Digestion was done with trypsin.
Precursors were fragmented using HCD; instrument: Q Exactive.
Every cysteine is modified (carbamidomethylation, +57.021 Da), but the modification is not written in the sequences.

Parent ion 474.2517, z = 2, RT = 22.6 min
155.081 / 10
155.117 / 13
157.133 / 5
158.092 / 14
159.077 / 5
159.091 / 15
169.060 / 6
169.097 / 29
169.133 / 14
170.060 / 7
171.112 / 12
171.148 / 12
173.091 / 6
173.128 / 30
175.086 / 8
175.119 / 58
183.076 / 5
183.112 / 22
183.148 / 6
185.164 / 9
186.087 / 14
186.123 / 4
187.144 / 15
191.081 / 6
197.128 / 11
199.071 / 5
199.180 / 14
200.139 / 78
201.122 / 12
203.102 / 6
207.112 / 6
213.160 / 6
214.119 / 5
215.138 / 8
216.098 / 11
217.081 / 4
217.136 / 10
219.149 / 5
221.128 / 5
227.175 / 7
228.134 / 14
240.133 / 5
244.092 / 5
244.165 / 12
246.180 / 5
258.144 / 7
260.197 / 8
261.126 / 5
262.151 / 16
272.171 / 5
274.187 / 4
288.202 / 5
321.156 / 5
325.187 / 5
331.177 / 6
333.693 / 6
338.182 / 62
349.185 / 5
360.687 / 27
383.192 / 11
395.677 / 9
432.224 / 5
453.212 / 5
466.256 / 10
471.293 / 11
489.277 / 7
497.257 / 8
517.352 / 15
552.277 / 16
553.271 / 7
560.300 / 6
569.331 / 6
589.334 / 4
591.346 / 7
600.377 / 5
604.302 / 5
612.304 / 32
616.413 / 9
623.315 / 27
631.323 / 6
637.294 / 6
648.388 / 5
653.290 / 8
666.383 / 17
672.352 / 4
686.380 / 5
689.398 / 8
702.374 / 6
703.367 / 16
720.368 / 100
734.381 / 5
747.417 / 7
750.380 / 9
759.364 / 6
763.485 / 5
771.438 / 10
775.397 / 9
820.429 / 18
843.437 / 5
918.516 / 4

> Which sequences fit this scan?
{"NLPAVDYR": "99%"}

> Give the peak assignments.
158.092 -> y1-NH3, 175.119 -> y1, 200.139 -> a2, 228.134 -> b2, 321.156 -> y2-NH3, 325.187 -> b3, 338.182 -> y2, 360.687 -> y6++, 383.192 -> int. PAVD, 453.212 -> y3, 552.277 -> y4, 623.315 -> y5, 720.368 -> y6

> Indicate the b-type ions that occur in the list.
b2 and b3.